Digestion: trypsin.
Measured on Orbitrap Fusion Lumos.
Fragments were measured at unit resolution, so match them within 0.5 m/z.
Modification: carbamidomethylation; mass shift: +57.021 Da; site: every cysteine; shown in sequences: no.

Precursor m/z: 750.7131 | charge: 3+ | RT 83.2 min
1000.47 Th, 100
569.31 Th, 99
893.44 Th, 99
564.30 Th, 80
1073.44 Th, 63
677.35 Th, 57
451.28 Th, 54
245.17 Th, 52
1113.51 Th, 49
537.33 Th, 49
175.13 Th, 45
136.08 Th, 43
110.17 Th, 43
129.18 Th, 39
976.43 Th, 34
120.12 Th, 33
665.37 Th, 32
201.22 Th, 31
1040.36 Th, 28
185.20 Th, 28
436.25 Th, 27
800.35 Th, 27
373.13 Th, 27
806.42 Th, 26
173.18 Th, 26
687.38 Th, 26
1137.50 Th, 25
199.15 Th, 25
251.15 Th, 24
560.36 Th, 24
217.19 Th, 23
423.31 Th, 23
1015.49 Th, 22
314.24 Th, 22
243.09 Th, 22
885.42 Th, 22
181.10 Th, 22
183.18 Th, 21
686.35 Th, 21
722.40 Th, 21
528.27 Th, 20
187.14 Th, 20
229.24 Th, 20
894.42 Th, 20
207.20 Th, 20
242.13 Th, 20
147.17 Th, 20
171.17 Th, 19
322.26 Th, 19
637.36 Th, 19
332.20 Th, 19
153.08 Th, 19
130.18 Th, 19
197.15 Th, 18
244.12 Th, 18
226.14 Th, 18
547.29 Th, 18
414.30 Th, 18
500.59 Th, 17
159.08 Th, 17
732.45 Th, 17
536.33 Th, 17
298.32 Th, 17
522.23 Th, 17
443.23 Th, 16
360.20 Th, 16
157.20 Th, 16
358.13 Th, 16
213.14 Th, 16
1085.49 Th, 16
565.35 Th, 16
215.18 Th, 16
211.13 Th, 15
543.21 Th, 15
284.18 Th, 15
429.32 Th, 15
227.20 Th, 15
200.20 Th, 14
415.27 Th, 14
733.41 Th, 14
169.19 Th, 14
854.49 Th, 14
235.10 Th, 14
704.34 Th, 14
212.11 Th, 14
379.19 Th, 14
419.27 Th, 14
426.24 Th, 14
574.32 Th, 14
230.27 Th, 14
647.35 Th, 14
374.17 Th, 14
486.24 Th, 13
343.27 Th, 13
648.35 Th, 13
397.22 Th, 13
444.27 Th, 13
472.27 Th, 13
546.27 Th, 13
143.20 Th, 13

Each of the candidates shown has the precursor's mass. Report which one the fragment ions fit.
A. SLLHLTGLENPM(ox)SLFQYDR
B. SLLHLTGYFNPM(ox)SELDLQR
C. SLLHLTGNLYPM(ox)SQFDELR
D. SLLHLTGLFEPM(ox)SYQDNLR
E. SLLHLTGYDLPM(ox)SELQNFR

Choose E, SLLHLTGYDLPM(ox)SELQNFR. How many b and y ions does each candidate match? 9 for A, 11 for B, 10 for C, 9 for D and 21 for E.

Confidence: firm
Fragment ions: b_9 (1000.47), y_9^2 (569.31), y_7 (893.44), y_4 or b_5 (564.30), y_5 (677.35), b_4 (451.28), b_10 (1113.51), y_1 (175.13), Y immonium (136.08), H immonium (110.17), F immonium (120.12), b_6 (665.37), b_2 (201.22), y_8 (1040.36), y_3 (436.25), y_6 (806.42), y_9 (1137.50), b_3 (314.24), b_8 (885.42), b_7 (722.40), y_7 13C (894.42), y_2 (322.26), a_6 (637.36), b_4^2 (226.14), a_5 (536.33), b_8^2 (443.23), b_6-18 (647.35), y_4-18 or b_5-18 (546.27)